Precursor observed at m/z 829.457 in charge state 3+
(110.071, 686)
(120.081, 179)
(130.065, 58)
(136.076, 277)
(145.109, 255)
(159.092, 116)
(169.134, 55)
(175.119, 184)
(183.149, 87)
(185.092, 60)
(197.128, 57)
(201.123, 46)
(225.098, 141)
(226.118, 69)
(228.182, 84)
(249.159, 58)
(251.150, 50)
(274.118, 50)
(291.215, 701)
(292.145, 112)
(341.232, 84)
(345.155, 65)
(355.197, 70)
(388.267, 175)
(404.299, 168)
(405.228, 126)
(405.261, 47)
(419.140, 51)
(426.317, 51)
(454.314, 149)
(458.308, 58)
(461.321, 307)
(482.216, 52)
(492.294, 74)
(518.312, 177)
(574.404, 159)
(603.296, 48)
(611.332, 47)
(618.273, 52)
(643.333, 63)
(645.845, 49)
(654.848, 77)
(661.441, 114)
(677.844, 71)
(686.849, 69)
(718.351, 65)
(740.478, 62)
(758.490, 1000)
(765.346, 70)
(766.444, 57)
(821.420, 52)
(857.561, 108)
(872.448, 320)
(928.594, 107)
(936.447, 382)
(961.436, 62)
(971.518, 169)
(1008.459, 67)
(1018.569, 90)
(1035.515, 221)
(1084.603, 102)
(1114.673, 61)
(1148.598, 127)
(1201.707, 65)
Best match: [+144.1021]-M[+15.9949]LISSEDVLHSWAVPSLGLK[+144.1021]
Estimated probability: 0.99
Other possibilities: none
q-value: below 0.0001
Precursor neutral mass: 2485.349 Da
Fragment assignments:
y6+ 758.490
y1+ 291.215
Imm-H 110.071
b7+ 936.447
b7-CH4SO+ 872.448
y3+ 461.321
tag ion 145.109
b8+ 1035.515
b3+ 518.312
b8-CH4SO+ 971.518
y2+ 404.299
y4+ 574.404
b3-CH4SO+ 454.314
internal HS 225.098
b9+ 1148.598
b2+ 405.228
Imm-W 159.092
y5+ 661.441
b1+ 292.145
y7+ 857.561
y8+ 928.594
b9-CH4SO+ 1084.603
b2-CH4SO+ 341.232
b11-H2O++ 677.844
internal AVPS 355.197
b11++ 686.849
internal SWA 345.155
y10+ 1201.707
b10++ 643.333
y6-H2O+ 740.478
y9+ 1114.673
internal PS 185.092
internal VP 197.128
internal VP-CO 169.134
internal HSWA 482.216
b6+ 821.420
internal SSED 419.140
internal LH 251.150
internal SW 274.118
internal IS 201.123

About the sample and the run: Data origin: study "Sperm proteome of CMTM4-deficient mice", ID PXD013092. The sample analysed here came from Mus musculus. The proteins were cleaved with trypsin. MS instrument: Q Exactive.